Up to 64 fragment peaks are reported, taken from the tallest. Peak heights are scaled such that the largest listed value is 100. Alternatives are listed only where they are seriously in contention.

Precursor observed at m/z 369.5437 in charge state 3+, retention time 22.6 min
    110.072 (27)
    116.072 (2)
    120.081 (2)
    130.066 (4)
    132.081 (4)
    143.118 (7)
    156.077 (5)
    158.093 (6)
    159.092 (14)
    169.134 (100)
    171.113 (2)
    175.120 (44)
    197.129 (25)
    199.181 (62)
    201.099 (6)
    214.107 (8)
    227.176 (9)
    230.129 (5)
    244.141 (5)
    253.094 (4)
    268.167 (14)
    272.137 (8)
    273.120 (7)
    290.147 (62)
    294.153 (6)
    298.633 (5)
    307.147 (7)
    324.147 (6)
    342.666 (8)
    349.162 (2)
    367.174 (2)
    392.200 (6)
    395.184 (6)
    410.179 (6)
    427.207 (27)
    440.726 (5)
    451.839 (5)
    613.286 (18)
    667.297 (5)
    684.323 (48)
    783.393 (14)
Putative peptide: ILPVAWHN[Deamidated]R (0.99)
Chemical formula: C52H79N15O12 | Theoretical neutral mass: 1105.6033 Da | Precursor error: +5.4 ppm | Backbone bonds with an ion: 7 of 8 | From protein: Lactadherin (MFGE8, Q08431) | Location: 369-377 | Organism: Homo sapiens | Order taken from the database: none
Fragment annotation:
mz,ion
110.072,imm H
143.118,internal VA-CO
158.093,y1-NH3
159.092,imm W
169.134,internal PV-CO
171.113,internal VA
175.120,y1
197.129,internal PV
199.181,a2
214.107,y3(2+)
227.176,b2
253.094,internal HN[Deamidated]
268.167,internal PVA
272.137,y2-H2O
273.120,y2-NH3
290.147,y2
294.153,y7(3+)
298.633,y4-NH3(2+)
307.147,y4(2+)
324.147,internal WH
342.666,y5(2+)
392.200,y6(2+)
395.184,internal AWH
410.179,y3-NH3
427.207,y3
440.726,y7(2+)
613.286,y4
667.297,y5-NH3
684.323,y5
783.393,y6

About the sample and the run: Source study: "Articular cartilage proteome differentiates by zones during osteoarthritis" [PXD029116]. Organism(s): Homo sapiens. The protease here was trypsin. Instrument: Q Exactive.